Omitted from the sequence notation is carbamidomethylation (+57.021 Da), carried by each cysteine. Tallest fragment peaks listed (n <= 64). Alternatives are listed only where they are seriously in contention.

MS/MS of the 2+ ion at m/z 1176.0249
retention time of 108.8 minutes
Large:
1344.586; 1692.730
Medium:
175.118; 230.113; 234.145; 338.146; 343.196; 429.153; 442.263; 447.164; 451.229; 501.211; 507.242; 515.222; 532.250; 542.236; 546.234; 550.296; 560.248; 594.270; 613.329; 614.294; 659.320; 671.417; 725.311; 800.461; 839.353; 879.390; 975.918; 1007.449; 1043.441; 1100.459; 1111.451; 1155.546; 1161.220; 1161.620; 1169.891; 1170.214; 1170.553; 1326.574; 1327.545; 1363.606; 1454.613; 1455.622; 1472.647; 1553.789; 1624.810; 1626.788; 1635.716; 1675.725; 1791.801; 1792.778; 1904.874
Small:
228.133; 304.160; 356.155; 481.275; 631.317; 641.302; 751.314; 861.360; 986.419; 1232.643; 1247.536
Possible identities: {"GCTGAIVGYQPFGGFNMSGTDSK": "99%"}
Mods: only the fixed ones
Monoisotopic mass: 2350.0358 Da
Explained intensity: 64%
Cleavages seen: 15 of 22
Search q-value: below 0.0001
Precursor neutral mass: 2350.035 Da
Order not fixed by the main ion series: G1-A5, G19-D21, S22-K23
Peak annotations: 234.15 -> y2, 507.24 -> y5, 594.27 -> y6, 725.31 -> y7, 839.35 -> y8, 986.42 -> y9, 1043.44 -> y10, 1100.46 -> y11, 1247.54 -> y12, 1344.59 -> y13, 1472.65 -> y14, 1635.72 -> y15, 1692.73 -> y16, 1791.80 -> y17, 1904.87 -> y18, 447.16 -> b5, 560.25 -> b6, 659.32 -> b7, 879.39 -> b9, 1007.45 -> b10, 1326.57 -> y13-H2O, 1327.55 -> y13-NH3, 1454.61 -> y14-H2O, 1455.62 -> y14-NH3, 1675.73 -> y16-NH3, 429.15 -> b5-H2O, 542.24 -> b6-H2O, 641.30 -> b7-H2O, 532.25 -> a6, 631.32 -> a7, 230.11 -> internal-TGA, 343.20 -> internal-TGAI

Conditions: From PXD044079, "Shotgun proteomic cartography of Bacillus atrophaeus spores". The sample is from Bacillus atrophaeus ATCC 9372. Recorded for this sample: strain: ATCC 9372; material: spores; extract: SDS-PAGE single band, trypsin digest. The digest was prepared with trypsin. Source instrument: Q Exactive HF.